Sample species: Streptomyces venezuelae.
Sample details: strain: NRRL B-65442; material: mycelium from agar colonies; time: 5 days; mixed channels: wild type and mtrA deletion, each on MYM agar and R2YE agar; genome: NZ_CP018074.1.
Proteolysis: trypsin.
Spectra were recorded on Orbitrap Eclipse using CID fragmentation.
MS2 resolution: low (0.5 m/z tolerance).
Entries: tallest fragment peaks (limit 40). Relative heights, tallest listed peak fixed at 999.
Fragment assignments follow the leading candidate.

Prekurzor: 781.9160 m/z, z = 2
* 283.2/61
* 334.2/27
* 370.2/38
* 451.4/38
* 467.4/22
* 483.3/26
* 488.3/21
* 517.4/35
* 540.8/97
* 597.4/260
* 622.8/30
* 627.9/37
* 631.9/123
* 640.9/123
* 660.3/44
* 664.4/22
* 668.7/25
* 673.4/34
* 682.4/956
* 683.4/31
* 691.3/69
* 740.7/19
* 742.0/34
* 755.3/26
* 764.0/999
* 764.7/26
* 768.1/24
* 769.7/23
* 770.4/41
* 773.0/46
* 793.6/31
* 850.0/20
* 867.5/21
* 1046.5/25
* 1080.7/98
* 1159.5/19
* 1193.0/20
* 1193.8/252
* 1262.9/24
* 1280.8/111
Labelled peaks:
283.2 → y2
370.2 → y3
483.3 → y4
770.4 → y7
1046.5 → y9
1159.5 → y10
517.4 → b2
664.4 → b3
793.6 → b4
1080.7 → b7
1193.8 → b8
1280.8 → b9
1262.9 → b9-H2O
773.0 → p-H2O++
Suggested sequence: [TMTpro]-VIFETGELSTY (confidence 0.99)
Error: -1.7 ppm | Matched intensity: 21% | Bond coverage: 7 of 10 | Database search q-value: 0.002 | From protein: Deoxyribose-phosphate aldolase (deoC, A0A5P2DV25) | Species: Streptomyces venezuelae | Peptide ends: one end was not made by the enzyme